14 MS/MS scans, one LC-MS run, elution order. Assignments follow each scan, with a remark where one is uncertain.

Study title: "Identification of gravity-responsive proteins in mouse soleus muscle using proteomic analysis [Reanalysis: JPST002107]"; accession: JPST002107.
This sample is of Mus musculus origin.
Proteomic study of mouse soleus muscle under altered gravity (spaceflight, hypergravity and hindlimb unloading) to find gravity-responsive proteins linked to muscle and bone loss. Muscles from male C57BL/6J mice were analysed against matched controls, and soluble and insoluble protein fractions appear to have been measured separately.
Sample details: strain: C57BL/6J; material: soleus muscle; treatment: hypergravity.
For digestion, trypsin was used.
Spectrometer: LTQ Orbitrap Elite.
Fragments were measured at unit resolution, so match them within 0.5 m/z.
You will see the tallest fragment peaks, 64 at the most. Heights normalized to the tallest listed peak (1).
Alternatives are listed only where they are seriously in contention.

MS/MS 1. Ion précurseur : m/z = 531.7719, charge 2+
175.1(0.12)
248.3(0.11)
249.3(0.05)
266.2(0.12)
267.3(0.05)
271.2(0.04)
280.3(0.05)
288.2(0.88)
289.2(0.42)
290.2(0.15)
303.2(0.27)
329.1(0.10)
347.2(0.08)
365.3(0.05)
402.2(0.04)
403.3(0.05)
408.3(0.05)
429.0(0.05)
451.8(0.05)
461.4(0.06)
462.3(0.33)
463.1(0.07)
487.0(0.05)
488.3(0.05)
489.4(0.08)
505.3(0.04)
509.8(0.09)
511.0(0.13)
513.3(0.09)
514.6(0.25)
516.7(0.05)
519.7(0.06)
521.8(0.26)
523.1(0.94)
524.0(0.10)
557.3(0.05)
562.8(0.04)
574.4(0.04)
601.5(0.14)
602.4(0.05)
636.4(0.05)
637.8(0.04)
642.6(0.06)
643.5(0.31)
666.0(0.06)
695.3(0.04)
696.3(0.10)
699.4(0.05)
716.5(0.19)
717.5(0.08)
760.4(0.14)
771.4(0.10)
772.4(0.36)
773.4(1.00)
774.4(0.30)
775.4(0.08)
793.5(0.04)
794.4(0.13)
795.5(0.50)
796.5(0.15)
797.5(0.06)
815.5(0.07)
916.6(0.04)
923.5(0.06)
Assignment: C[+57.0215]SVNLAN[+0.9840]KR
Confidence: 75%
Also possible: C[+57.0215]SVN[+0.9840]LANKR, 25%
Too few site-determining ions to place the modification firmly.
From protein: Four and a half LIM domains protein 1 (Fhl1, P97447) | Position in protein: 255-263
Explained peaks (best match): 175.1 (y1); 248.3 (b2); 303.2 (y2); 329.1 (b3-H2O); 347.2 (b3); 408.3 (y7^2); 451.8 (y8^2); 489.4 (y4); 523.1 (parent-H2O^2); 557.3 (b5-NH3); 574.4 (b5); 699.4 (y6-NH3); 716.5 (y6); 717.5 (y6 M+1); 760.4 (b7); 815.5 (y7)

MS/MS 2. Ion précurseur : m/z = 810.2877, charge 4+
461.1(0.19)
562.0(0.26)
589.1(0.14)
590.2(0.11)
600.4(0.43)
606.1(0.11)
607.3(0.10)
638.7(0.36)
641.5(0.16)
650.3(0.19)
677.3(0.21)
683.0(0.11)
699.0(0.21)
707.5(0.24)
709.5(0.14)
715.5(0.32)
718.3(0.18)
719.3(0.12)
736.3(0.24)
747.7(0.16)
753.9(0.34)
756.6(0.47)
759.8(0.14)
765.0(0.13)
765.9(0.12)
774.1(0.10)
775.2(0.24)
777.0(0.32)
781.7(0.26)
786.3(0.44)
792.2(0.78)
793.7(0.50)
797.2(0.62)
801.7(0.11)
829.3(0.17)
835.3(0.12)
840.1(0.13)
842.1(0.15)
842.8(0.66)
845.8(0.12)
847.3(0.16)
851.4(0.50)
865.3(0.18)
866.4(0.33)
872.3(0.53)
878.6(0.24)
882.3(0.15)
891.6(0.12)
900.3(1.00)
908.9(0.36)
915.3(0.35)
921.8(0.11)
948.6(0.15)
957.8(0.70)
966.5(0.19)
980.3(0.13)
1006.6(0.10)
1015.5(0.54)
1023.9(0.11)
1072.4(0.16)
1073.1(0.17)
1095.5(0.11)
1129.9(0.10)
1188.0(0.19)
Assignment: QGYEEEEDDDDDDGDDDS[+79.9663]TEHVHQAHR
Confidence: 55%
Also possible: QGYEEEEDDDDDDGDDDST[+79.9663]EHVHQAHR, 30%
Too few site-determining ions to place the modification firmly.
From protein: Histidine-rich calcium-binding protein (Hrc, Q9WVE4) | Position in protein: 337-363
Explained peaks (best match): 589.1 (b5-H2O); 600.4 (y15^3); 638.7 (y16^3); 641.5 (y10^2); 699.0 (y11^2); 715.5 (y18^3); 718.3 (b6-H2O); 736.3 (b6); 753.9 (y19^3); 765.0 (y13-H3PO4^2); 786.3 (parent-H3PO4^4); 792.2 (y20^3); 842.8 (y14^2); 847.3 (b7-H2O); 865.3 (b7); 866.4 (y7-H2O); 900.3 (y15^2); 921.8 (b16^2); 957.8 (y16^2); 980.3 (b8); 1072.4 (y18^2); 1095.5 (b9); 1129.9 (y19^2)

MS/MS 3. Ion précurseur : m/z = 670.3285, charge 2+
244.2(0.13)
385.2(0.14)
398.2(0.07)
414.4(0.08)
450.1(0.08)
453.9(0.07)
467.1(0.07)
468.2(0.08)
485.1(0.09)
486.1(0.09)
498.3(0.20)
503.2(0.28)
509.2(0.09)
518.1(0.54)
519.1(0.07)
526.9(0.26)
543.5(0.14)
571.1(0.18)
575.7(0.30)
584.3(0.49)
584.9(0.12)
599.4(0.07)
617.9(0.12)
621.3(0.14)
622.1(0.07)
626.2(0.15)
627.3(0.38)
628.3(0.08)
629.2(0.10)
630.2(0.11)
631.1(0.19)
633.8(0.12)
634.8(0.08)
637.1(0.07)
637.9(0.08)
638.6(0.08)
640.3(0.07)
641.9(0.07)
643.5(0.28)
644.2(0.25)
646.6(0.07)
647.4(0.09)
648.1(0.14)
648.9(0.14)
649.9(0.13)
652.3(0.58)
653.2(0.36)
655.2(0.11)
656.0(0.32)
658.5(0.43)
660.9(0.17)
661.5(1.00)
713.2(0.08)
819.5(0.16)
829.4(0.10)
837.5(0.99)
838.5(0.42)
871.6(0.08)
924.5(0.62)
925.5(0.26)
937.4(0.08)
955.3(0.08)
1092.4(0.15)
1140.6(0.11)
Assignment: GDN[+0.9840]QSPIELHTK
Confidence: 90%
Also possible: GDNQ[+0.9840]SPIELHTK, 10%
Too few site-determining ions to place the modification firmly.
Calculated mass: 1338.6416 Da | Matched intensity: 46% | Bond coverage: 9 of 11 | From protein: Carbonic anhydrase 3 (Ca3, P16015) | Position in protein: 25-36
Explained peaks (best match): 385.2 (y3); 398.2 (b4-H2O); 453.9 (y8-H2O^2); 485.1 (b5-H2O); 486.1 (b5-NH3); 498.3 (y4); 503.2 (b5); 526.9 (y9^2); 584.3 (y10^2); 627.3 (y5); 628.3 (y5 M+1); 641.9 (y11^2); 661.5 (parent-H2O^2); 713.2 (b7); 837.5 (y7); 838.5 (y7 M+1); 924.5 (y8); 925.5 (y8 M+1); 937.4 (b9-H2O); 955.3 (b9); 1092.4 (b10)

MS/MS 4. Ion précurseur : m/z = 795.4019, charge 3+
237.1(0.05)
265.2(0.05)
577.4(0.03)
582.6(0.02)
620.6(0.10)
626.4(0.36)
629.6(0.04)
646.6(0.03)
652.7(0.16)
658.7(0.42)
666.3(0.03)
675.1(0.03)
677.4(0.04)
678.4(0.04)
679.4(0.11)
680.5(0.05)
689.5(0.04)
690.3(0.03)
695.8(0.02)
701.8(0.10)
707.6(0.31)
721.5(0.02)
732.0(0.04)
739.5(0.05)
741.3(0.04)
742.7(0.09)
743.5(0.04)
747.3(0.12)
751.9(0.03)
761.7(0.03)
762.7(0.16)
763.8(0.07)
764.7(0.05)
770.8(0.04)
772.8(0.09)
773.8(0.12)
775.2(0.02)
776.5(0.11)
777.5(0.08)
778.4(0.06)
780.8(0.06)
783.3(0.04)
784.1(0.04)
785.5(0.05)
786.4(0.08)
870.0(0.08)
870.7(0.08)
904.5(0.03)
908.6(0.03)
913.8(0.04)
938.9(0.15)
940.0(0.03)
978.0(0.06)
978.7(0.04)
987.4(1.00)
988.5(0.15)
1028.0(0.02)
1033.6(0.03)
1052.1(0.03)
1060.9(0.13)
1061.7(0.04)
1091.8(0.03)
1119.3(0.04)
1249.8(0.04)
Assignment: TYFPHFDVSHGSAQVKGH[+57.0215]GKK
Confidence: 10%
Also possible: TYFPHFDVSHGSAQVK[+57.0215]GHGKK, 10%; TYFPHFDVSHGSAQVKGHGK[+57.0215]K, 10%; TYFPHFDVSH[+57.0215]GSAQVKGHGKK, 5%
Too few site-determining ions to place the modification firmly.
Explained peaks (best match): 237.1 (a2); 265.2 (b2); 577.4 (y11^2); 620.6 (b17^3 or y17-NH3^3); 626.4 (y17^3); 658.7 (y18^3); 689.5 (y13^2); 707.6 (y19^3); 870.0 (y16^2); 938.9 (y17^2); 987.4 (y18^2); 1060.9 (y19^2)

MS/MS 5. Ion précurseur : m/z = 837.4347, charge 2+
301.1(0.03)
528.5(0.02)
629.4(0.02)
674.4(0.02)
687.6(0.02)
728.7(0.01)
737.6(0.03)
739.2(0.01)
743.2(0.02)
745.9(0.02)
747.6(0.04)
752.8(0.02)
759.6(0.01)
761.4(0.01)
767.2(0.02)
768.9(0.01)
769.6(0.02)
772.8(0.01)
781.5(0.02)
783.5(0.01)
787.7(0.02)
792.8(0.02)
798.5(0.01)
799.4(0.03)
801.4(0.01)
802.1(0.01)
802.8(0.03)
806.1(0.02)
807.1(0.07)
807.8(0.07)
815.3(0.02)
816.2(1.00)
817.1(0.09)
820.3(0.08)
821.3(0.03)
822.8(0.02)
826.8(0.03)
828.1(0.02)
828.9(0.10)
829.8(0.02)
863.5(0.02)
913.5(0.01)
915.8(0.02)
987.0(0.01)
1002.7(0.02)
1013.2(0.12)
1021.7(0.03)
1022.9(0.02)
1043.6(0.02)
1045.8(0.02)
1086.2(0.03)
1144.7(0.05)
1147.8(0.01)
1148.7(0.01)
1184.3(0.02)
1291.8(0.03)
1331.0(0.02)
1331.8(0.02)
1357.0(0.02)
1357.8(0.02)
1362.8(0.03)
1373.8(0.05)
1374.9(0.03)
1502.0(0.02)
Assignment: HYGGLTGLNK[+43.0058]AETAAK
Confidence: 25%
Also possible: HYGGLTGLNKAETAAK[+43.0058], 10%
Too few site-determining ions to place the modification firmly.
Explained peaks (best match): 301.1 (b2); 799.4 (b8); 1373.8 (y14); 1374.9 (y14 M+1)

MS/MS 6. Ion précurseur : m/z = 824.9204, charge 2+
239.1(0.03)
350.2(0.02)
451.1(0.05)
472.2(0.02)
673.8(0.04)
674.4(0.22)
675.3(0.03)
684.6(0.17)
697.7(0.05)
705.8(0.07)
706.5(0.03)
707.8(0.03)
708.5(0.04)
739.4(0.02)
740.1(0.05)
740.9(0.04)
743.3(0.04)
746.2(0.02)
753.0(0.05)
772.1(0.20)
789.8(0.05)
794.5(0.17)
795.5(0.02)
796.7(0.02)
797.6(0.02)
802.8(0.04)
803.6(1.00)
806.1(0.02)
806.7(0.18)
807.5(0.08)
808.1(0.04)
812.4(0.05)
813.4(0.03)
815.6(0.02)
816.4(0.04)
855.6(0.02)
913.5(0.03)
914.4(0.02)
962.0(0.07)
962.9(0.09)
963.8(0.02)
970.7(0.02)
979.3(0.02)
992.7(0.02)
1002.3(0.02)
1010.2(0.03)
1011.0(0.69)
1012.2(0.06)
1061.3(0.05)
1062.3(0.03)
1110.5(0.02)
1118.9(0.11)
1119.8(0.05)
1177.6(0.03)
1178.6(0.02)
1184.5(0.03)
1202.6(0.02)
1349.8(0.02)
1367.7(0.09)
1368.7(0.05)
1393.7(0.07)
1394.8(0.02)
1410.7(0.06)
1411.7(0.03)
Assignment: THPETLDKFDKFK[+43.0058]
Confidence: 25%
Also possible: THPETLDK[+43.0058]FDKFK, 10%
Too few site-determining ions to place the modification firmly.
Explained peaks (best match): 239.1 (b2); 705.8 (y11^2); 794.5 (b7); 795.5 (b7 M+1); 855.6 (y6); 1393.7 (y11-NH3); 1394.8 (y11-NH3 M+1); 1410.7 (y11); 1411.7 (y11 M+1)

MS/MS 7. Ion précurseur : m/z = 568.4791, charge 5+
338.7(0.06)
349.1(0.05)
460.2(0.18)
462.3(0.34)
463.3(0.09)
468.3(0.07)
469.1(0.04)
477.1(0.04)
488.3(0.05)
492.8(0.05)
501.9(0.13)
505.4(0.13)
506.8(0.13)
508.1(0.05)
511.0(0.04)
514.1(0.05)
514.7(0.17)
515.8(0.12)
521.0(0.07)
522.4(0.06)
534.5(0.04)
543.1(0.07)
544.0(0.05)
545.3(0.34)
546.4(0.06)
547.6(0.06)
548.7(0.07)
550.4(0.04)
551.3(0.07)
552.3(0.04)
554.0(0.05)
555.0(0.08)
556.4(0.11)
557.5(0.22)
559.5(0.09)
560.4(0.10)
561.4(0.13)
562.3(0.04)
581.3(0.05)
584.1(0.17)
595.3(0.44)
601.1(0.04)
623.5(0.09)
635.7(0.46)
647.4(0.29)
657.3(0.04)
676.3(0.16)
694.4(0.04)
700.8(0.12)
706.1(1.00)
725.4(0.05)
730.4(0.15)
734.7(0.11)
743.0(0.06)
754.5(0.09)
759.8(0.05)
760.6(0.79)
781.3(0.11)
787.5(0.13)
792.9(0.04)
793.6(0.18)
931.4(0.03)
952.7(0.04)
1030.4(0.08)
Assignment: HKTDLNHEN[+0.9840]LKGGDDLDPNYVLSSR
Confidence: 35%
Also possible: HKTDLN[+0.9840]HENLKGGDDLDPNYVLSSR, 15%; HKTDLNHENLKGGDDLDPN[+0.9840]YVLSSR, 10%
Too few site-determining ions to place the modification firmly.
Explained peaks (best match): 462.3 (y4); 463.3 (y4 M+1); 559.5 (b15^3); 561.4 (y5); 562.3 (y5 M+1); 595.3 (b5); 635.7 (b17^3); 706.1 (b19^3); 754.5 (y14^2); 781.3 (b14^2)

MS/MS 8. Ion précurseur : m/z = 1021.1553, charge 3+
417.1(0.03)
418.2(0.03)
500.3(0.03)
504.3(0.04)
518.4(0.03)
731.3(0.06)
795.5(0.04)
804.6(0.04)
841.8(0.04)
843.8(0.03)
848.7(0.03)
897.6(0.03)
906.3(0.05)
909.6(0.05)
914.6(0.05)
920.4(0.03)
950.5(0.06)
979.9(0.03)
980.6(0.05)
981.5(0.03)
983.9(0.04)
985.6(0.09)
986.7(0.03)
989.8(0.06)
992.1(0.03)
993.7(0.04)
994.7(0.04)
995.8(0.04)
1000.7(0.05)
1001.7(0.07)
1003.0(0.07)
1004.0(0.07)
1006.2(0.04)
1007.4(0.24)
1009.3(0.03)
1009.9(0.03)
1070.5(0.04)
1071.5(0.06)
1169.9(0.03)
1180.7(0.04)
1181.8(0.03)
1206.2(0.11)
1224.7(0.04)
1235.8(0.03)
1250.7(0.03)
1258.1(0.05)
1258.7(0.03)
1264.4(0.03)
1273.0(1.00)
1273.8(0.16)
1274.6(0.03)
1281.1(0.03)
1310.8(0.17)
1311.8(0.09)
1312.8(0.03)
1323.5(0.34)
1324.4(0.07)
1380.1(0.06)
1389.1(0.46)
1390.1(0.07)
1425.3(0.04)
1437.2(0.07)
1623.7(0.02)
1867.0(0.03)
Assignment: NK[+43.0058]MTPSGYTLDQC[+57.0215]IQTGVDNPGHPFIK
Confidence: 20%
Also possible: [+43.0058]-NKMTPSGYTLDQC[+57.0215]IQTGVDNPGHPFIK, 20%
Too few site-determining ions to place the modification firmly.
Explained peaks (best match): 417.1 (b3); 504.3 (y4); 518.4 (b4); 795.5 (y7); 909.6 (y8); 1007.4 (y9-NH3); 1070.5 (y19^2); 1273.0 (y23^2); 1323.5 (y24^2); 1389.1 (y25^2)

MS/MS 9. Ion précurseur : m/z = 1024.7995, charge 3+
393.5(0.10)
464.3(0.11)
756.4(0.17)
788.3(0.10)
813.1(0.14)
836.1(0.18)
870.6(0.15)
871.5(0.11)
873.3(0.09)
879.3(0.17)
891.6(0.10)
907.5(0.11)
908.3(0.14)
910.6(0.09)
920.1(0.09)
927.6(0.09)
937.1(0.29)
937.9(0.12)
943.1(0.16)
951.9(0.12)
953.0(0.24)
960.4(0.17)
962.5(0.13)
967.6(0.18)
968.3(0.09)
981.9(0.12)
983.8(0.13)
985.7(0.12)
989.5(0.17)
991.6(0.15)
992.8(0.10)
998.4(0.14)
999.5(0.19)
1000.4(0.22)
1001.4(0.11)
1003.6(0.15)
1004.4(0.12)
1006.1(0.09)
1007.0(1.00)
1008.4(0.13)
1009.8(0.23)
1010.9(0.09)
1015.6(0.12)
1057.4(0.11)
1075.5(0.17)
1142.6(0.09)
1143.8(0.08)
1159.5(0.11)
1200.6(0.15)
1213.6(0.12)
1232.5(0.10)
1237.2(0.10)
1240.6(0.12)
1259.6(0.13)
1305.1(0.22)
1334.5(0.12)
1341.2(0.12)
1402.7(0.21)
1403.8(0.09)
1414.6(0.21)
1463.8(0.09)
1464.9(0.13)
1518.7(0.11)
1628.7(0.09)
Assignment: M[+15.9949]KEEEVEALLAGQEDSN[-17.0265]GC[+57.0215]INYEAFVK
Confidence: 45%
Also possible: M[+15.9949]KEEEVEALLAGQ[-17.0265]EDSNGC[+57.0215]INYEAFVK, 25%
Too few site-determining ions to place the modification firmly.
Explained peaks (best match): 464.3 (y4); 756.4 (y6); 836.1 (b15-H2O^2); 870.6 (y7); 873.3 (b7-H2O); 879.3 (y15^2 or b16-H2O^2); 907.5 (y16^2); 937.1 (b17^2); 943.1 (y17^2); 962.5 (b8); 999.5 (y18^2); 1057.4 (b9-H2O); 1075.5 (b9); 1200.6 (y10); 1240.6 (b22^2); 1259.6 (b11); 1305.1 (b23^2); 1334.5 (y24^2); 1414.6 (b25^2); 1628.7 (y14)

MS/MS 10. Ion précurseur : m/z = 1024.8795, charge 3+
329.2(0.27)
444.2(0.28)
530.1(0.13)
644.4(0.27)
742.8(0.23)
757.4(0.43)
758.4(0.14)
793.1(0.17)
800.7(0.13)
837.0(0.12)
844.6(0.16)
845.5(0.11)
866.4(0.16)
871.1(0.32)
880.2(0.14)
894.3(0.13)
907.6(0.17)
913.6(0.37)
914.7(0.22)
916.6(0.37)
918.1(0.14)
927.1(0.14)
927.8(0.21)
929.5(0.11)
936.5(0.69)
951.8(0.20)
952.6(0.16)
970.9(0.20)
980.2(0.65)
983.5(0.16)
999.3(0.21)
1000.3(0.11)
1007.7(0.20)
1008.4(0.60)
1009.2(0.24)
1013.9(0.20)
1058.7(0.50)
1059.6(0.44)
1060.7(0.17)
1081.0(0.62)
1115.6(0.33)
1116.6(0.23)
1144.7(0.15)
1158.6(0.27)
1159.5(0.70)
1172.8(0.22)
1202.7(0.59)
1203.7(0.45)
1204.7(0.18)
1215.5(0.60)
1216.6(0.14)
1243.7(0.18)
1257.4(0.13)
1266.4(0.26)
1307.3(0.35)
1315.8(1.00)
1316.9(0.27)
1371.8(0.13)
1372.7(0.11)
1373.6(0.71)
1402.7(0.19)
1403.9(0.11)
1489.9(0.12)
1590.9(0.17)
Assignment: KYRIPADVDPLTITSSLSSDGVLTVN[+0.9840]GPR
Confidence: 40%
Explained peaks: 329.2 (y3); 444.2 (y4); 530.1 (b9^2); 644.4 (y6); 757.4 (y7); 758.4 (y7 M+1); 844.6 (b7); 913.6 (y9); 914.7 (y9 M+1); 927.1 (b17-H2O^2); 999.3 (y20-H2O^2); 1008.4 (y20^2); 1058.7 (b9); 1081.0 (b20^2); 1115.6 (y11); 1116.6 (y11 M+1); 1158.6 (b22^2); 1172.8 (y23^2); 1202.7 (y12); 1203.7 (y12 M+1); 1215.5 (b23^2); 1315.8 (y13); 1316.9 (y13 M+1); 1402.7 (y14); 1403.9 (y14 M+1); 1489.9 (y15); 1590.9 (y16)

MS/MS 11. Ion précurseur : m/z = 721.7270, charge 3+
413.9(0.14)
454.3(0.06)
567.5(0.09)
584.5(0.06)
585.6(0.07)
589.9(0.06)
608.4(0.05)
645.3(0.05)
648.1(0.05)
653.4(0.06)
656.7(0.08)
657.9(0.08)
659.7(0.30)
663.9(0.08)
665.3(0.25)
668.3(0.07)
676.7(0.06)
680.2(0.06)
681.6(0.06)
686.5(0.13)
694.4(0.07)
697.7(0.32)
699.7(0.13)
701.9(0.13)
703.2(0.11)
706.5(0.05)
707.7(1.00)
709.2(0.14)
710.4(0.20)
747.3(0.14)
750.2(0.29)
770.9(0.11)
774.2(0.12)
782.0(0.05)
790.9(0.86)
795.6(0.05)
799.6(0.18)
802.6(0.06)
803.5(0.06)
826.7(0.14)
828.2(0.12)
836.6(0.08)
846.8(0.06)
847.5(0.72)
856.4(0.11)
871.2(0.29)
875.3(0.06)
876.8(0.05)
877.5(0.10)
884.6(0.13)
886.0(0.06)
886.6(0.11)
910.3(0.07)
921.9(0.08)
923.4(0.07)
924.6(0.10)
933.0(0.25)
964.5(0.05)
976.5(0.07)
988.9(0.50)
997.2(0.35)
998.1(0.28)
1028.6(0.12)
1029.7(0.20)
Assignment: AVEK[+43.0058]LSVEALNSLTGEFKGK
Confidence: 40%
Explained peaks: 454.3 (b4-NH3); 584.5 (b5); 608.4 (y5); 653.4 (b6-H2O); 665.3 (y6); 697.7 (y13^2); 699.7 (b13^2); 747.3 (y14^2); 750.2 (b14^2); 790.9 (y15^2); 847.5 (y16^2); 933.0 (y17^2); 997.2 (y18^2)

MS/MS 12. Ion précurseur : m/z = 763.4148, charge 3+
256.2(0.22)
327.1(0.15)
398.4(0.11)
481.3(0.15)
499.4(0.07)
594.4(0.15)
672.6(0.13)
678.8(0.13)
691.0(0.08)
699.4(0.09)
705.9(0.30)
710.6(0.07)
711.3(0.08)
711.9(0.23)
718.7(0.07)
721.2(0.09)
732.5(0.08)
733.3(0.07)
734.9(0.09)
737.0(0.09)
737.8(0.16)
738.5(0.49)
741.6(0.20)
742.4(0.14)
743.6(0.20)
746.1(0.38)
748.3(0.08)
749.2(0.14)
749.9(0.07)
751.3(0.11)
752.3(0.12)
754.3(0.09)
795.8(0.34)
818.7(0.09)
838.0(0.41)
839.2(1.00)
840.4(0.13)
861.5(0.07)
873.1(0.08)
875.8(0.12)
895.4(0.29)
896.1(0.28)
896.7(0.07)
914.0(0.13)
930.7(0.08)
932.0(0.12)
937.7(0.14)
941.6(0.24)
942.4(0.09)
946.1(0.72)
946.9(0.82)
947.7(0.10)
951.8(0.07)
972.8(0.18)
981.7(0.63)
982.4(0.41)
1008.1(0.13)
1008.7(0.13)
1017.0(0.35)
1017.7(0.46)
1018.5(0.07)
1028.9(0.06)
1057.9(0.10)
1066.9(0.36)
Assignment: [+43.0058]-IVAATLSDPELFKEWKGNVK
Confidence: 35%
Explained peaks: 256.2 (b2); 327.1 (b3); 398.4 (b4); 481.3 (b5-H2O); 499.4 (b5); 594.4 (b6-H2O); 699.4 (b7); 737.8 (y12^2); 795.8 (y13^2); 839.2 (y14^2); 895.4 (y15^2); 946.1 (y16^2); 981.7 (y17^2); 1017.0 (y18^2); 1066.9 (y19^2)

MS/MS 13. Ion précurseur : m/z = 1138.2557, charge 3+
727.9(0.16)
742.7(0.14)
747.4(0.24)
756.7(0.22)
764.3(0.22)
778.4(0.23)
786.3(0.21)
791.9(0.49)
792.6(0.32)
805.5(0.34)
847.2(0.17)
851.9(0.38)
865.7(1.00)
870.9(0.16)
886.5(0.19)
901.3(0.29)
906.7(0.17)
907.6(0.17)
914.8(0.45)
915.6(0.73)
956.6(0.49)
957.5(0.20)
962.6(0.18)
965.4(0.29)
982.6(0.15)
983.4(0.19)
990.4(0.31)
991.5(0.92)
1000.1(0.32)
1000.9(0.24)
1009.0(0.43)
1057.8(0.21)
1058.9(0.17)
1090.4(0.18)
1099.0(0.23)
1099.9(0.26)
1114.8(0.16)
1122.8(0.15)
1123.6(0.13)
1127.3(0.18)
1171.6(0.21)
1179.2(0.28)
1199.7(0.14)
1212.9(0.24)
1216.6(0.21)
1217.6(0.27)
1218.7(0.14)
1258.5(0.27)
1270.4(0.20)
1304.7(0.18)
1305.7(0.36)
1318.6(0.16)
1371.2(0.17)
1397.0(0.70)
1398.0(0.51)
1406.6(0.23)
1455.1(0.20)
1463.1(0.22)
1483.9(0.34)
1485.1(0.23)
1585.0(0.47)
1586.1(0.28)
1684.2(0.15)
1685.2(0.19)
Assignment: NFTGRNDANPETH[+57.0215]AFVTSPEIVTALAIAGTLK
Confidence: 35%
Explained peaks: 742.7 (y15^2 or b20-H2O^3); 756.7 (b13^2); 786.3 (b21^3 or y8); 791.9 (b14^2); 805.5 (b7); 865.7 (b15^2); 914.8 (b16^2); 956.6 (b17-H2O^2); 965.4 (b17^2); 990.4 (b9); 1000.1 (b18-H2O^2); 1009.0 (b18^2); 1057.8 (y11 or b19^2); 1216.6 (b11); 1304.7 (y25^2); 1397.0 (y14); 1398.0 (y14 M+1); 1406.6 (b26^2); 1463.1 (b27^2); 1483.9 (y15); 1585.0 (y16); 1586.1 (y16 M+1); 1684.2 (y17); 1685.2 (y17 M+1)

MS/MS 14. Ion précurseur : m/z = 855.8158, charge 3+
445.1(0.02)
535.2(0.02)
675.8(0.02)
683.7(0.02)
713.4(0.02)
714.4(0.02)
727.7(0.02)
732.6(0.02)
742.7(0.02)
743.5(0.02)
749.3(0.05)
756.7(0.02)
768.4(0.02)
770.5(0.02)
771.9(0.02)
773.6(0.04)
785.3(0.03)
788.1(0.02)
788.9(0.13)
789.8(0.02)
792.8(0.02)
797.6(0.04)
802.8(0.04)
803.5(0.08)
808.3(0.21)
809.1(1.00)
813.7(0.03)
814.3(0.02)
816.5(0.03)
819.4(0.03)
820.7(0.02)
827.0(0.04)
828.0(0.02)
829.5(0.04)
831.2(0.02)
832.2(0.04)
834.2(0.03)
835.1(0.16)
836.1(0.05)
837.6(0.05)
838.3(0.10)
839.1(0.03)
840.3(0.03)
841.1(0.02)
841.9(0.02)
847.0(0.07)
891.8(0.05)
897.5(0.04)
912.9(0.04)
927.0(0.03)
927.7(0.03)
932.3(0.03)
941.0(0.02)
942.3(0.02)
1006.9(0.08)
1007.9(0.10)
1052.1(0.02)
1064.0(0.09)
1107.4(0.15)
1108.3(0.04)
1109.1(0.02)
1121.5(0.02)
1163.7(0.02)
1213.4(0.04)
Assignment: AAPLSLC[+57.0215]ALTAVD[+57.0215]QSVLLLKPEAK
Confidence: 15%
Also possible: AAPLSLC[+57.0215]ALTAVDQSVLLLK[+57.0215]PEAK, 10%; AAPLSLC[+57.0215]ALTAVDQSVLLLKPE[+57.0215]AK, 10%
Too few site-determining ions to place the modification firmly.
Explained peaks (best match): 835.1 (y15^2); 897.5 (b9); 927.0 (y17^2); 1064.0 (y19^2); 1107.4 (y20^2); 1163.7 (y21^2)